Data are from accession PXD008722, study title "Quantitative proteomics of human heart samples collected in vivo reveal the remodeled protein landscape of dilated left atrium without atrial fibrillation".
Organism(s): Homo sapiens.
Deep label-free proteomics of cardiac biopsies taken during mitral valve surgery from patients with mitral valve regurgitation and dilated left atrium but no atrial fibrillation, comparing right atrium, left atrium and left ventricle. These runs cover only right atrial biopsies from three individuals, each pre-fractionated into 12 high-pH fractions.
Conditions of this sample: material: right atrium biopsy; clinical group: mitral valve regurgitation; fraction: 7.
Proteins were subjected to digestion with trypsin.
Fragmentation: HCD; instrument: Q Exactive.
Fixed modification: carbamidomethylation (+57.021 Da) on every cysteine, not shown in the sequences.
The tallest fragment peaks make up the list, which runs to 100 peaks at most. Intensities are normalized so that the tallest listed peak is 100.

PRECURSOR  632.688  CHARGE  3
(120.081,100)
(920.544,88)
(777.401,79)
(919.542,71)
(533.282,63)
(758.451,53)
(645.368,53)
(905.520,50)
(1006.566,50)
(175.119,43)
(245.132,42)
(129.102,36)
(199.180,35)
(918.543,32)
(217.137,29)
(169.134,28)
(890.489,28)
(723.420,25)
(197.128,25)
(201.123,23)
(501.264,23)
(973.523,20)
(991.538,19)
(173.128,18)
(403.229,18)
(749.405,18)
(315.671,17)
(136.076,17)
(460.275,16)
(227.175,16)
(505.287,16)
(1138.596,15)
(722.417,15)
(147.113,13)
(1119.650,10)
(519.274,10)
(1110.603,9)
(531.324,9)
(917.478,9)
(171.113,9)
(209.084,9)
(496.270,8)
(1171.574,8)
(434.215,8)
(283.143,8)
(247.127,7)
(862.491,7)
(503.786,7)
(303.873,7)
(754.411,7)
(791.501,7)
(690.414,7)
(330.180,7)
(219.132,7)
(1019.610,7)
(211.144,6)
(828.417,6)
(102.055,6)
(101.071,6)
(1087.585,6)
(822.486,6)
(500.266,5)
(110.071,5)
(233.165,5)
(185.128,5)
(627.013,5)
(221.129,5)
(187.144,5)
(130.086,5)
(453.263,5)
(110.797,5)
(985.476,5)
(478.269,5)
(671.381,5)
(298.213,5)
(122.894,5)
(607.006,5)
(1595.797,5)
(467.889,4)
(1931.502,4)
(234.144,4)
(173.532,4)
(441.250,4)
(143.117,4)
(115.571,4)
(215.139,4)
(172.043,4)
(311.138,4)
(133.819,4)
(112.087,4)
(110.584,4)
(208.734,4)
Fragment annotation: 175.119 [y1+], 403.229 [y3+], 531.324 [y4+], 645.368 [y5+], 758.451 [y6+], 905.520 [y7+], 453.263 [y7++], 1006.566 [y8+], 503.786 [y8++], 1119.650 [y9+], 434.215 [b3+], 533.282 [b4+], 315.671 [b5++], 777.401 [b6+], 890.489 [b7+], 991.538 [b8+], 496.270 [b8++], 1138.596 [b9+], 973.523 [b8-H2O+], 505.287 [a4+], 749.405 [a6+], 862.491 [a7+], 1110.603 [a9+], 627.013 [p-NH3+++], 169.134 [int. VP-CO], 187.144 [int. LT-CO], 197.128 [int. VP], 215.139 [int. LT], 112.087 [Imm-R-NH3], 120.081 [Imm-F], 136.076 [Imm-Y]
Likeliest peptide: RYNVPFLTFINKLDR (confidence 99%)
Chemical formula: C89H138N24O22; Calculated monoisotopic mass: 1895.0418 Da; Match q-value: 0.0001; Protein match: Elongation factor G, mitochondrial (GFM1, Q96RP9); Taxon: Homo sapiens; Measured neutral mass: 1895.042 Da